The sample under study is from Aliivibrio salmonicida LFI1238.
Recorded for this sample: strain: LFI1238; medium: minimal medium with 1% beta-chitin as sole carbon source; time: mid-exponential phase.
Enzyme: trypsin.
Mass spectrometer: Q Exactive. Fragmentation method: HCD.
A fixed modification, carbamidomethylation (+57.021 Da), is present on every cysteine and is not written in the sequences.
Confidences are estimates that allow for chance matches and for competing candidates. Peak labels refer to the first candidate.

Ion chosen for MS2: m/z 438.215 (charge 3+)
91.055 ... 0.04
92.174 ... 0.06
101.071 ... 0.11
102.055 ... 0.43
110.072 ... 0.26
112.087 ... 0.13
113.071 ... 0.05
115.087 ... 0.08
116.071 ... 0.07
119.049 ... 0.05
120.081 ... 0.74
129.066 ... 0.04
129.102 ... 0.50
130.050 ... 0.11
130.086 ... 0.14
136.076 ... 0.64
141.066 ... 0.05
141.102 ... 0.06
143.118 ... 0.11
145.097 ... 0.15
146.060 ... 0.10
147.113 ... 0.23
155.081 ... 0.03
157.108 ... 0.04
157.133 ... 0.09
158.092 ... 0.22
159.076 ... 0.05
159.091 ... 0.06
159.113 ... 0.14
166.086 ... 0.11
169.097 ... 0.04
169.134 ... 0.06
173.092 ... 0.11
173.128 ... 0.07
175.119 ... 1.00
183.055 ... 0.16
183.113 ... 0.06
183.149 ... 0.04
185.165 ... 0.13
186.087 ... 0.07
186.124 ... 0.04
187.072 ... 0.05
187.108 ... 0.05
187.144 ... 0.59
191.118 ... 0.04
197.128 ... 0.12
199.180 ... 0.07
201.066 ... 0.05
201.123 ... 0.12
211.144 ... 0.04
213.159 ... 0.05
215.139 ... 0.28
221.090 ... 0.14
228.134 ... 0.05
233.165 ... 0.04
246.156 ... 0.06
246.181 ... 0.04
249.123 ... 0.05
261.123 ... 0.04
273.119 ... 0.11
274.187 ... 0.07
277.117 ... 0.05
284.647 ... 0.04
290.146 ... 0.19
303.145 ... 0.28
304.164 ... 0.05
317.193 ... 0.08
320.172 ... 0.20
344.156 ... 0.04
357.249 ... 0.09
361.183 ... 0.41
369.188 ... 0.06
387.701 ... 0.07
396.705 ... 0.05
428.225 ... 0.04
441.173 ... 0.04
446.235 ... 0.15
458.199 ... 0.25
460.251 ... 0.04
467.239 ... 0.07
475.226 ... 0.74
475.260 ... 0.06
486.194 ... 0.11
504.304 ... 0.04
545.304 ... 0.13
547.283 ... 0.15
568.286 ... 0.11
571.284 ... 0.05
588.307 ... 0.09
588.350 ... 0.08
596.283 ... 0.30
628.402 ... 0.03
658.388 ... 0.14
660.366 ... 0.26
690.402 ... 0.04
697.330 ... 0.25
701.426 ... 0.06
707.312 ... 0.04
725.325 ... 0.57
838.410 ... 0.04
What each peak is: y1 +R 175.119, y2 +D 290.146, y3 +A 361.183, y4 +N 475.226, y5 +L 588.307, b2 +YR 320.172, b3 +F 467.239, b4 +E 596.283, b5 +E 725.325, b6 +L 838.410, y1-H2O 157.108, y1-NH3 158.092, y2-NH3 273.119, y3-NH3 344.156, y4-NH3 458.199, y5-NH3 571.284, b2-NH3 303.145, b5-H2O 707.312, a4 568.286, a5 697.330, int AD-CO 159.076, int NA 186.087, int AD 187.072, int LN 228.134, int FE-CO 249.123, int FE 277.117, imm. E 102.055, imm. R-NH3 112.087, imm. F 120.081, imm. Y 136.076
Peptide candidates:
1) YRFEELNADR | 99%
Modifications: none | Chemical formula: C57H85N17O19 | Explained intensity: 51% | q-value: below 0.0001 | Source protein: Arginine--tRNA ligase (argS, B6EI57) | Residues: 324-333 | Protein's organism: Aliivibrio salmonicida | Precursor neutral mass: 1311.623 Da | Stretches of unproven order: Y1-R2